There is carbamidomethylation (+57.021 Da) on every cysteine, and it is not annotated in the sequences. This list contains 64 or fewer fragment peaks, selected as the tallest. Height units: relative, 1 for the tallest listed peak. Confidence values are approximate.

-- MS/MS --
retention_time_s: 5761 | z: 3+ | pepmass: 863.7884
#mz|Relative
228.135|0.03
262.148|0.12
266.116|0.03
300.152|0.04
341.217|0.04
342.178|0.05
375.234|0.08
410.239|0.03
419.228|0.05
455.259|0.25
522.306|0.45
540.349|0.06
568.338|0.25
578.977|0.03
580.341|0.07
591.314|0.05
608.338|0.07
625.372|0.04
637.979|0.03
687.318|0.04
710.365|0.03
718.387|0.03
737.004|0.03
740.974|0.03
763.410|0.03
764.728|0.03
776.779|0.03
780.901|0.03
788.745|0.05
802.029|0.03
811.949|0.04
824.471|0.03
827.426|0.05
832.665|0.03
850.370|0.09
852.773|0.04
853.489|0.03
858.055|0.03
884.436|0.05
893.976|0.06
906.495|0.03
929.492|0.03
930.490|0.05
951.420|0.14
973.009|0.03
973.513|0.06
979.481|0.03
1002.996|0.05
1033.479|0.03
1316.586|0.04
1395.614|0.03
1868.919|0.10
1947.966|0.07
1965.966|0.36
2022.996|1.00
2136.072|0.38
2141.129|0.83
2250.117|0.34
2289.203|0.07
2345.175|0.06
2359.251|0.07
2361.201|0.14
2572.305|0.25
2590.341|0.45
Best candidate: INLNLGPLTIQNHDLTYM[+15.9949]FLSR
Confidence: 90%
Modified residues: oxidation on M18; Cleavages seen: 8 of 21; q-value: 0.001; Precursor neutral mass: 2588.343 Da
Assigned peaks: b2 = 228.135, y2 = 262.148, b3 = 341.217, int(NLN) = 342.178, y3 = 375.234, b4 = 455.259, y4 = 522.306, a5 = 540.349, b5 = 568.338, b6-NH3 = 608.338, b6 = 625.372, b14-H2O^2+ = 763.410, y17-NH3^2+ = 1002.996, y11-NH3 = 1395.614, y16-NH3 = 1947.966, y20-NH3 = 2345.175

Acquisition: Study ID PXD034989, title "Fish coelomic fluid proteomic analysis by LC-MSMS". The peptides come from proteins digested with trypsin. The experiment used timsTOF Pro as its mass spectrometer.